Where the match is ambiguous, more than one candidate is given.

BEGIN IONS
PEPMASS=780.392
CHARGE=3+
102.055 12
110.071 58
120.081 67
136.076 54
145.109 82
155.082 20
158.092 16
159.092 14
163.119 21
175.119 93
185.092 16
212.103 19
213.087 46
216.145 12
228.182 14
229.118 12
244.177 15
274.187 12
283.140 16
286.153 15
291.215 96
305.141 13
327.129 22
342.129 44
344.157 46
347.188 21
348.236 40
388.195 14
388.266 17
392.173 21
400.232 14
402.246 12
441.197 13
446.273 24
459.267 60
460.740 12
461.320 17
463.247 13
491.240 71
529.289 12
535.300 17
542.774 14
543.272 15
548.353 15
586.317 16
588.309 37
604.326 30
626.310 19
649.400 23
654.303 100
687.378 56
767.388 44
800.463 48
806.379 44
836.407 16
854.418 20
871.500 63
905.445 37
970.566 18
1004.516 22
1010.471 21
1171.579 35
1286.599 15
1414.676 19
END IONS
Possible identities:
- (itraq4)-SC(cam)VYISSSPDEVALVEGVQR	very strong
Chemical formula: C97[13C]3H163N26[15N]O35S; Monoisotopic mass: 2338.1597 Da; Matched intensity: 53%; Precursor neutral mass: 2338.154 Da; Residues the ladder does not order: S1-C2, S7-E11, V18-Q19
Peak assignments:
mz,ion
102.055,immonium E
136.076,immonium Y
145.109,cleaved tag
158.092,y1-NH3
175.119,y1
185.092,int. SP
213.087,int. PD
229.118,int. EV
286.153,y2-NH3
342.129,int. PDE
392.173,b2
402.246,y3
441.197,int. PDEV
459.267,y4
463.247,a3
491.240,b3
588.309,y5
626.310,a4
654.303,b4
687.378,y6
767.388,b5
800.463,y7
836.407,b6-H2O
854.418,b6
871.500,y8
970.566,y9
1010.471,b8-H2O

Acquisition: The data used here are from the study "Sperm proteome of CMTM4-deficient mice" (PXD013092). Sample species: Mus musculus. The sample: material: sperm; itraq mix: Cmtm4 knockout and wild type. Digested with trypsin. Measurements were performed with Q Exactive as the instrument.